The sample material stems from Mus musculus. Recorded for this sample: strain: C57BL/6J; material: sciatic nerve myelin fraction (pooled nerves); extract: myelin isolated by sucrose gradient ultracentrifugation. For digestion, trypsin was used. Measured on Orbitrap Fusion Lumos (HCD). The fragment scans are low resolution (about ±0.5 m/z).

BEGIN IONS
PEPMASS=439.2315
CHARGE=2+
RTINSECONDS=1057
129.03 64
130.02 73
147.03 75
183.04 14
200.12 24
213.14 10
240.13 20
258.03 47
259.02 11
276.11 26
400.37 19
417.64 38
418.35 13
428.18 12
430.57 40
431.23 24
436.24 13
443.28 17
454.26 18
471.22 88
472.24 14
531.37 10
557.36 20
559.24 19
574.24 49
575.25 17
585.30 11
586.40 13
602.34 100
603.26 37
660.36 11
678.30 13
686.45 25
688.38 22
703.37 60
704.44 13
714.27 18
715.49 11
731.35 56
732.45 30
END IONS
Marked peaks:
ion	m/z
y1 +K	147.03
y2 +E	276.11
y6	678.30
b1 +(+43.01)-R	200.12
b3 +LS	400.37
b4 +A	471.22
b5 +M	602.34
b6 +E	731.35
y1-H2O	129.03
y6-H2O	660.36
b4-NH3	454.26
b5-NH3	585.30
b6-NH3	714.27
a4	443.28
precursor-H2O++	430.57
b4 M+1	472.24
b5 M+1	603.26
b6 M+1	732.45
ID: (+43.01)-RLSAMEK - 0.90
Molecular formula: C35H64N12O12S; Mass error: -0.3 ppm; Share of listed intensity explained: 55%; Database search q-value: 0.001; Protein: Myelin protein P0 (Mpz, P27573); Stretches of unproven order: L2-S3